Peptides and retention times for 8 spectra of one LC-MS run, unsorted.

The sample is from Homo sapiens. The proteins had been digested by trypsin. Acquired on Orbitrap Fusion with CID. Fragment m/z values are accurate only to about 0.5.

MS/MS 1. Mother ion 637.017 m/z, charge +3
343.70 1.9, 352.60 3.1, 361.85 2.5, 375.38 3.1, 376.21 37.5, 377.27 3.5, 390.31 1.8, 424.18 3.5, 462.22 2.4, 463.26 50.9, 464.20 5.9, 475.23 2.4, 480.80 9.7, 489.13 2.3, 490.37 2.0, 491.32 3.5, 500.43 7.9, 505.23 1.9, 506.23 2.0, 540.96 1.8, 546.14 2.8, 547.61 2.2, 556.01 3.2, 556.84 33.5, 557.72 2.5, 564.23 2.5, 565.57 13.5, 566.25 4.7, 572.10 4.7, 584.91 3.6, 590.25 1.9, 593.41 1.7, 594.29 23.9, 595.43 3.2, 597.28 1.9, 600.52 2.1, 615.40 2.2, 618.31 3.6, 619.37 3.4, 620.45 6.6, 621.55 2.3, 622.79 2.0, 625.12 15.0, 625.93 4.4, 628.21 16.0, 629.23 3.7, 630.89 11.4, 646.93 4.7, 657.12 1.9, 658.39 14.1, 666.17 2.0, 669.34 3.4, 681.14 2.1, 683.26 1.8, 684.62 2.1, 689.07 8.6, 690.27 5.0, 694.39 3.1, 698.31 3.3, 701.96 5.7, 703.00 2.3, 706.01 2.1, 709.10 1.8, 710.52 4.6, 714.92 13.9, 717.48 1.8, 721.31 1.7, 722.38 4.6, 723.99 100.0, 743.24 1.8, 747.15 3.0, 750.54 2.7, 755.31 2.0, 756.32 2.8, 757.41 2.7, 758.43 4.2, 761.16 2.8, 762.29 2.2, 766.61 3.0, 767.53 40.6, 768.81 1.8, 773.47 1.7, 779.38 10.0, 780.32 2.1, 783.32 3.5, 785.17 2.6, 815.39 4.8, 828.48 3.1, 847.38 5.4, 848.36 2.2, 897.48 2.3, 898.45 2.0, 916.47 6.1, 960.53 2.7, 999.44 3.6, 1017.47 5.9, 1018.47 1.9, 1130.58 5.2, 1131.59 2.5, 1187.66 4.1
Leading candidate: (tmt)-LDEDLTTLGQMSK(tmt) (99%)
Fragment annotation: 376.21 = y1; 377.27 = y1 isotope; 463.26 = y2; 464.20 = y2 isotope; 556.84 = b8-H2O 2+; 565.57 = b8 2+; 594.29 = y3; 595.43 = y3 isotope; 630.89 = precursor-H2O 3+; 658.39 = b10 2+; 714.92 = b11-H2O 2+; 722.38 = y4; 723.99 = b11 2+; 767.53 = b12 2+; 779.38 = y5; 780.32 = y5 isotope; 815.39 = b5; 916.47 = b6; 1017.47 = b7; 1018.47 = b7 isotope; 1130.58 = b8; 1131.59 = b8 isotope; 1187.66 = b9
Eluted at 131.4 min

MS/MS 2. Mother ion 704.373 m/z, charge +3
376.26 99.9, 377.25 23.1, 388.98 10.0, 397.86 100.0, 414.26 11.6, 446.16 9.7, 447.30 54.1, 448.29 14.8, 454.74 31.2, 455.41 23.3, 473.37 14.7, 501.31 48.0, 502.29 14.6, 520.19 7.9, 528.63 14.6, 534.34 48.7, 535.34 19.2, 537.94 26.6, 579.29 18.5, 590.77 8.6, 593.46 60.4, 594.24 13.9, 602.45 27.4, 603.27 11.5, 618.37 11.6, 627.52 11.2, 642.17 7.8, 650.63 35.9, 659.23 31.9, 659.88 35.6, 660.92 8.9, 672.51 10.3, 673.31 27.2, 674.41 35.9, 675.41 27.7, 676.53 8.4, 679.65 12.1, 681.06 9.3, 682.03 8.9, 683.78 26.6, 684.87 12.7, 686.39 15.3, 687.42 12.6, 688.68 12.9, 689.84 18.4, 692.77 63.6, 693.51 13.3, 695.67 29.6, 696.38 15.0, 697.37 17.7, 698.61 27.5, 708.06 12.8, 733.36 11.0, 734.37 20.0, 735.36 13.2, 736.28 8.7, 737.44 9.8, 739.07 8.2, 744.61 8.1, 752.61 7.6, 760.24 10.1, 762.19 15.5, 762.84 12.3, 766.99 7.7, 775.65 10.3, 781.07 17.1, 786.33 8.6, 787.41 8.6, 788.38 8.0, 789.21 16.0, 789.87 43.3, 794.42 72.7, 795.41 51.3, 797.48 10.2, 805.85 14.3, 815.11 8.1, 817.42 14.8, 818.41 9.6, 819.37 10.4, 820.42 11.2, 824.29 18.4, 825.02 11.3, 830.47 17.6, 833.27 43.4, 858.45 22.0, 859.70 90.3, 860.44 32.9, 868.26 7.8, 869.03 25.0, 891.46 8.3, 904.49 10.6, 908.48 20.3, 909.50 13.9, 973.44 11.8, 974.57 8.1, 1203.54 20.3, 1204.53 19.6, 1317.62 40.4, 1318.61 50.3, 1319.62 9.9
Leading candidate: (tmt)-ALSPPYDTENPYSAK(tmt) (99%)
Fragment annotation: 376.26 = y1; 377.25 = y1 isotope; 397.86 = y5 2+; 414.26 = b2; 447.30 = y2; 448.29 = y2 isotope; 454.74 = y6 2+; 501.31 = b3; 502.29 = b3 isotope; 534.34 = y3; 535.34 = y3 isotope; 537.94 = b8 2+; 593.46 = b9-H2O 2+; 602.45 = b9 2+; 627.52 = y9 2+; 659.23 = b10 2+; 697.37 = y4; 708.06 = b11 2+; 789.87 = b12 2+; 794.42 = y5; 805.85 = y12 2+; 830.47 = a6; 833.27 = b13 2+; 858.45 = b6; 859.70 = b14-H2O 2+; 868.26 = b14 2+; 891.46 = y6-NH3; 908.48 = y6; 909.50 = y6 isotope; 973.44 = b7; 974.57 = b7 isotope; 1203.54 = b9; 1317.62 = b10
Eluted at 86.9 min

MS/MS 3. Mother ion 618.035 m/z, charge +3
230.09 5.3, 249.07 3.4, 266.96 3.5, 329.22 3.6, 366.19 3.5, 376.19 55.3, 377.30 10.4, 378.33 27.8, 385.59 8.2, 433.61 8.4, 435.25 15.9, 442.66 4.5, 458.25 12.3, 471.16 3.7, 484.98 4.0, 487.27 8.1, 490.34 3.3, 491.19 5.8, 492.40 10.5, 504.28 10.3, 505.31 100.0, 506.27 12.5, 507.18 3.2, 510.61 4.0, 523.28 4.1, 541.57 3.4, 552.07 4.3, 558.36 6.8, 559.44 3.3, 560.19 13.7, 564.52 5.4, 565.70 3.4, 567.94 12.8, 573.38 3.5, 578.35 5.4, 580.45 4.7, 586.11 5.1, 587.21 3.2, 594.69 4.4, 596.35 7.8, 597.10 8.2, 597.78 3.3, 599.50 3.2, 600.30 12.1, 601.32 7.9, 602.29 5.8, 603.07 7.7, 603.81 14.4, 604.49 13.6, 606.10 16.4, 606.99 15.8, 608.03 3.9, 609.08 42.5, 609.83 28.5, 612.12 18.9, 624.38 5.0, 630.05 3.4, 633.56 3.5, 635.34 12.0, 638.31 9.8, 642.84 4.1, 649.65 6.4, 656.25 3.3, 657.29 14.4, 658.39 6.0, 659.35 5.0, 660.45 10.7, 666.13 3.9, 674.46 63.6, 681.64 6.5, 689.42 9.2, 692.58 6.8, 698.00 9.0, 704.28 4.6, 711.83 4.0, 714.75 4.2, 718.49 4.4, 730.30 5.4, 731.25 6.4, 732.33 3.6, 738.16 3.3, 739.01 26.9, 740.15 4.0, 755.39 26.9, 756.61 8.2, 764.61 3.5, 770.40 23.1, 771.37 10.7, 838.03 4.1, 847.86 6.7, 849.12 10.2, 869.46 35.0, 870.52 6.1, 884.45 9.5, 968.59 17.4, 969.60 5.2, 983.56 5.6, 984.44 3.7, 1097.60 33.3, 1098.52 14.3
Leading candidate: (tmt)-LDQALVVEHIEK(tmt) (99%)
Fragment annotation: 376.19 = y1; 377.30 = y1 isotope; 378.33 = y4 2+; 435.25 = b6 2+; 458.25 = b2; 487.27 = y2-H2O; 492.40 = y6 2+; 505.31 = y2; 506.27 = y2 isotope; 558.36 = a3; 600.30 = y3-H2O; 609.08 = b9-H2O 2+; 612.12 = precursor-H2O 3+; 657.29 = b4; 658.39 = b4 isotope; 674.46 = b10 2+; 698.00 = y10 2+; 739.01 = b11 2+; 755.39 = y4; 770.40 = b5; 771.37 = b5 isotope; 869.46 = b6; 870.52 = b6 isotope; 884.45 = y5; 968.59 = b7; 969.60 = b7 isotope; 983.56 = y6; 984.44 = y6 isotope; 1097.60 = b8; 1098.52 = b8 isotope
Eluted at 107.0 min

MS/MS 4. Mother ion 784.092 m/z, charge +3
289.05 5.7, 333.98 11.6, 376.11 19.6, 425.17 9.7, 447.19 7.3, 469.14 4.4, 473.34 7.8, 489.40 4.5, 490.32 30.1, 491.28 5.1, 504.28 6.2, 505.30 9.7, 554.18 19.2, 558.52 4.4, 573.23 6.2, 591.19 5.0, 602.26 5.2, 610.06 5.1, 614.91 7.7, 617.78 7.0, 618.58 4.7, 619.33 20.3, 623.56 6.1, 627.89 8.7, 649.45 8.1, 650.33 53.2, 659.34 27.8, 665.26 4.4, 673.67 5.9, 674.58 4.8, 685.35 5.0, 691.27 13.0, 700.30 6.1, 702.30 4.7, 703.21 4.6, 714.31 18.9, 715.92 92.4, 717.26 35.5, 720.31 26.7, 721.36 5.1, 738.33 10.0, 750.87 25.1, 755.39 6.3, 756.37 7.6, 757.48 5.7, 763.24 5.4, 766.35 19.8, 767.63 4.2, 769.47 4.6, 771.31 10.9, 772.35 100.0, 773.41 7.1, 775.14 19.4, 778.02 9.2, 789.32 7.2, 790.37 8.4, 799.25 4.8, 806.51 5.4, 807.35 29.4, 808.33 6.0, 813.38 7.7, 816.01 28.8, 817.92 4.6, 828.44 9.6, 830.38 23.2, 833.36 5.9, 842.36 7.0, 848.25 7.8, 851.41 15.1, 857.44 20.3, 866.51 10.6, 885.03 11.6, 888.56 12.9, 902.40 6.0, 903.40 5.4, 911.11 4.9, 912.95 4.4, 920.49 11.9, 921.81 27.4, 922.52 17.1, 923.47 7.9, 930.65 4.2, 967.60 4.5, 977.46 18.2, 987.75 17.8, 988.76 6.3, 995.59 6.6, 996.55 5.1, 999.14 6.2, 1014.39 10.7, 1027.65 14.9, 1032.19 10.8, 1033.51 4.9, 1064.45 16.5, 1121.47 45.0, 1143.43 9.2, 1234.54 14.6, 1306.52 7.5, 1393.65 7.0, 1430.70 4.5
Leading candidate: (tmt)-DIQAVMEETAILSTENK(tmt) (99%)
Fragment annotation: 376.11 = y1; 490.32 = y2; 491.28 = y2 isotope; 573.23 = b8 2+; 602.26 = y3-NH3; 619.33 = y3; 650.33 = b10-H2O 2+; 702.30 = y4-H2O; 715.92 = b11 2+; 720.31 = y4; 721.36 = y4 isotope; 738.33 = b5-H2O; 756.37 = b5; 772.35 = b12 2+; 778.02 = precursor-H2O 3+; 790.37 = y5-NH3; 807.35 = y5; 808.33 = y5 isotope; 816.01 = b13 2+; 857.44 = b14-H2O 2+; 866.51 = b14 2+; 902.40 = y6-H2O; 920.49 = y6; 1033.51 = y7; 1430.70 = b11
Eluted at 172.0 min

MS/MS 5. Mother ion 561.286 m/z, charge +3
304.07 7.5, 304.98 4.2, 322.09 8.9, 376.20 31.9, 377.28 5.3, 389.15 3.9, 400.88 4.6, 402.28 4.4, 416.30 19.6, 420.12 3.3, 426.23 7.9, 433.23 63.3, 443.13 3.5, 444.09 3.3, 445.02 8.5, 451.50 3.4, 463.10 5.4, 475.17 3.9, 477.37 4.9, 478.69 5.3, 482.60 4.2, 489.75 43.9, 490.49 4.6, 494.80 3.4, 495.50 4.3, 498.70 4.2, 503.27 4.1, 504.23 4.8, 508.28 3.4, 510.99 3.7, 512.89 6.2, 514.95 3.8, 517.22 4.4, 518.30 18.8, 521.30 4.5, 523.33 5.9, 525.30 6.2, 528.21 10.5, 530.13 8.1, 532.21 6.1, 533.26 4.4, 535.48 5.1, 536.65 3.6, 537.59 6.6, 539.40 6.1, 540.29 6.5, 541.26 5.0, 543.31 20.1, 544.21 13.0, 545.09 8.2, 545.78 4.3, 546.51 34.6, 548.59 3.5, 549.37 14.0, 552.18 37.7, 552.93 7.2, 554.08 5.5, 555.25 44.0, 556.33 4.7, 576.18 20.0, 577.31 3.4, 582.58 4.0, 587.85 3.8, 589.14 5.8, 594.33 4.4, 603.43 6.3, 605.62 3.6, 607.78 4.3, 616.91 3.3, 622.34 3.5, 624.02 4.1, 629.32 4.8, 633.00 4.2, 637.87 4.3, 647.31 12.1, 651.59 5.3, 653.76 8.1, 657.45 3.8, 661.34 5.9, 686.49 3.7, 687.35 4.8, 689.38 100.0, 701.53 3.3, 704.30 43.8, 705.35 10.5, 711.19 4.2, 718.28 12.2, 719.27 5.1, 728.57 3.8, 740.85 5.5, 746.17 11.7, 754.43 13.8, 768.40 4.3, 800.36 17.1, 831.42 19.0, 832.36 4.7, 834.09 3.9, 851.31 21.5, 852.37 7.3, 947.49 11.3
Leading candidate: (tmt)-GC(cam)LTGLFGEEDVR (99%)
Fragment annotation: 389.15 = y3; 416.30 = b6 2+; 489.75 = b7 2+; 518.30 = y4 or b8 2+; 555.25 = precursor-H2O 3+; 647.31 = y5; 661.34 = b4; 689.38 = y12-H2O 2+; 704.30 = y6; 705.35 = y6 isotope; 718.28 = b5; 719.27 = b5 isotope; 754.43 = b12 2+; 831.42 = b6; 832.36 = b6 isotope; 851.31 = y7; 852.37 = y7 isotope
Eluted at 112.7 min

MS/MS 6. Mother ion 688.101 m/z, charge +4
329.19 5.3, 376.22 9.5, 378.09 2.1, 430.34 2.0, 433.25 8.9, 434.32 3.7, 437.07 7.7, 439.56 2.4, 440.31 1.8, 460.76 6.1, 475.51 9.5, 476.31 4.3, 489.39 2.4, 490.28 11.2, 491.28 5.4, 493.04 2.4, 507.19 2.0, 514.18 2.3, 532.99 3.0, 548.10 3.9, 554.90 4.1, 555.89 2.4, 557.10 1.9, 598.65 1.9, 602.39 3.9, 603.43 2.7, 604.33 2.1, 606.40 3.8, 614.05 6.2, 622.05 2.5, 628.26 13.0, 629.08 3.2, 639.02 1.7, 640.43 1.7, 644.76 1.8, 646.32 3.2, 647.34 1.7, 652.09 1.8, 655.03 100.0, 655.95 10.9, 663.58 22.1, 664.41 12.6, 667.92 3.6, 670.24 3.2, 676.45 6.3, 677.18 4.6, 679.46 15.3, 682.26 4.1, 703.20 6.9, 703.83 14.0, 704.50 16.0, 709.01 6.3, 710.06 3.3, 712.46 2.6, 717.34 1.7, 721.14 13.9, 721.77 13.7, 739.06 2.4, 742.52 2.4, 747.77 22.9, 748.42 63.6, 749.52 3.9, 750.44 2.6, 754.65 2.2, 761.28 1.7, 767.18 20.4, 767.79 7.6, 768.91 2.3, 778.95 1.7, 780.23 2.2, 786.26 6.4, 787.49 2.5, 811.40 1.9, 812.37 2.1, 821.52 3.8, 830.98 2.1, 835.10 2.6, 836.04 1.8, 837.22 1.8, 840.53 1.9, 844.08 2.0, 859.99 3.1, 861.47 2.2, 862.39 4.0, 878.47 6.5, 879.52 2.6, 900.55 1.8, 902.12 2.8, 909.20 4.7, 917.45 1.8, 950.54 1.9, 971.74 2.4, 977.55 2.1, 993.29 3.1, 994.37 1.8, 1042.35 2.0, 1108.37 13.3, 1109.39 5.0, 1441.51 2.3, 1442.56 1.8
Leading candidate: (tmt)-VTGDFEDDFDAPFNPHLNLK(tmt) (98%)
Fragment annotation: 329.19 = b1; 376.22 = y1; 489.39 = y2; 602.39 = b4; 628.26 = b9 2+; 655.03 = y9 2+; 721.14 = b11 2+; 747.77 = y11 2+; 821.52 = y12 2+; 878.47 = b6; 879.52 = b6 isotope; 993.29 = b7; 994.37 = b7 isotope; 1108.37 = b8; 1109.39 = b8 isotope; 1441.51 = b11; 1442.56 = b11 isotope
Eluted at 156.7 min

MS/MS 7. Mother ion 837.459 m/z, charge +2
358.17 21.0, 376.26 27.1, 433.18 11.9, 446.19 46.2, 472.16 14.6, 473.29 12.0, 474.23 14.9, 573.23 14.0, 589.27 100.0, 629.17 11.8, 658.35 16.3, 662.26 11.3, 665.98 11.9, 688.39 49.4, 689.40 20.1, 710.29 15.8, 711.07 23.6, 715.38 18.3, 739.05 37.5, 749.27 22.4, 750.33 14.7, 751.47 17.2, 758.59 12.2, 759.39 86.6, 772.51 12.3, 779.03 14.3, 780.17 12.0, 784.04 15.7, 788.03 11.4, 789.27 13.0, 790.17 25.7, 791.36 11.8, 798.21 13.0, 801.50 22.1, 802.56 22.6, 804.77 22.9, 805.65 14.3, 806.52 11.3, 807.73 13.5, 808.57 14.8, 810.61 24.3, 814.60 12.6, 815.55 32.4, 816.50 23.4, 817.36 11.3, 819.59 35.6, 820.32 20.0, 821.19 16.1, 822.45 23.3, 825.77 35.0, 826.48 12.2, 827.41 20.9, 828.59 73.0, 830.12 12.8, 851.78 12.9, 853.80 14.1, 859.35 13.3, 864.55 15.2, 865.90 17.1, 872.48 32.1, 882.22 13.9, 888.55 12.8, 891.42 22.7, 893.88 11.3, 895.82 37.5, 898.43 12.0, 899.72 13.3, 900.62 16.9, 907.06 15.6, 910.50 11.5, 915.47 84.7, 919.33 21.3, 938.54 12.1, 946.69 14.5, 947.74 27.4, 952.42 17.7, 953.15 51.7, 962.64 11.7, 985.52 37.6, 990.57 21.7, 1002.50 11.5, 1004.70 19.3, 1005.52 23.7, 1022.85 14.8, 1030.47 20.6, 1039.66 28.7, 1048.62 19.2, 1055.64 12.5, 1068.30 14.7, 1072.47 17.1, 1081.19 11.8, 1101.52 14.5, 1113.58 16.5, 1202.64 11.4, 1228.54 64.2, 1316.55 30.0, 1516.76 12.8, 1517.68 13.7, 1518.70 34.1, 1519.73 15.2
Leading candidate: (tmt)-QNTADILQDLTGR (90%)
Fragment annotation: 358.17 = b1; 446.19 = y4; 472.16 = b2; 573.23 = b3; 759.39 = b5; 828.59 = precursor-H2O 2+; 872.48 = b6; 898.43 = y8-NH3; 915.47 = y8; 985.52 = b7; 1030.47 = y9; 1101.52 = y10; 1113.58 = b8; 1202.64 = y11; 1228.54 = b9; 1316.55 = y12
Eluted at 124.3 min

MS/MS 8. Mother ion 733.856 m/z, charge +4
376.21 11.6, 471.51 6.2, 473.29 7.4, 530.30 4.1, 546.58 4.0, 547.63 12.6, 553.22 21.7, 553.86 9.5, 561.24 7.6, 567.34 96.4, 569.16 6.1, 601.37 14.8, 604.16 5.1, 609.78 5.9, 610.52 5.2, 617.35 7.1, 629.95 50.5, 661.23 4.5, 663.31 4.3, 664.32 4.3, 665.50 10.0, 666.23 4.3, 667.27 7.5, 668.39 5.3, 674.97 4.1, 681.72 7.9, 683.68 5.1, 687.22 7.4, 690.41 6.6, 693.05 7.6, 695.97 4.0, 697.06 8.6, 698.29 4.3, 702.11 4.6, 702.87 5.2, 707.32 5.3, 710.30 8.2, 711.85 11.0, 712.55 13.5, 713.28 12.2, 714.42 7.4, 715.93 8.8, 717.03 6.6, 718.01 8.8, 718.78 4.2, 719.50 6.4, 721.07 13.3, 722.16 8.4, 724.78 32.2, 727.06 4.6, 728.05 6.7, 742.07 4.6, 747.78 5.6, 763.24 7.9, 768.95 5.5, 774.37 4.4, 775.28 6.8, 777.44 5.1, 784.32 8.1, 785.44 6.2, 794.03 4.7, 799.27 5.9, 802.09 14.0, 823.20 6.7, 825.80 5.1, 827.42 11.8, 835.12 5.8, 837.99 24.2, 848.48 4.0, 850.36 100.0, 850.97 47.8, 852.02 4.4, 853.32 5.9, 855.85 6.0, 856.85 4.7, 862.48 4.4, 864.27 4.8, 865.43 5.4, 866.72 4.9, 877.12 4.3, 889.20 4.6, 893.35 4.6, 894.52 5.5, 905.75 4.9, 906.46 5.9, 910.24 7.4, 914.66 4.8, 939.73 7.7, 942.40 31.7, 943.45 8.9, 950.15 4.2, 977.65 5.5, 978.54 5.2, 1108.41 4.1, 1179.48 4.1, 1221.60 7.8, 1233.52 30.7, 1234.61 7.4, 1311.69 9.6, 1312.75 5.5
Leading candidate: (tmt)-SYSPYDYQPC(cam)LAGPNQDFHSK(tmt) (99%)
Fragment annotation: 376.21 = y1; 553.22 = b7 2+ or y7 2+; 567.34 = b3 or y13 3+; 601.37 = y8 2+; 629.95 = y9 2+; 664.32 = b4; 665.50 = y10 2+; 802.09 = y12 2+; 827.42 = b5; 837.99 = b12 2+; 850.36 = y13 2+; 862.48 = y5; 942.40 = b6; 943.45 = b6 isotope; 1233.52 = b8; 1234.61 = b8 isotope
Eluted at 90.7 min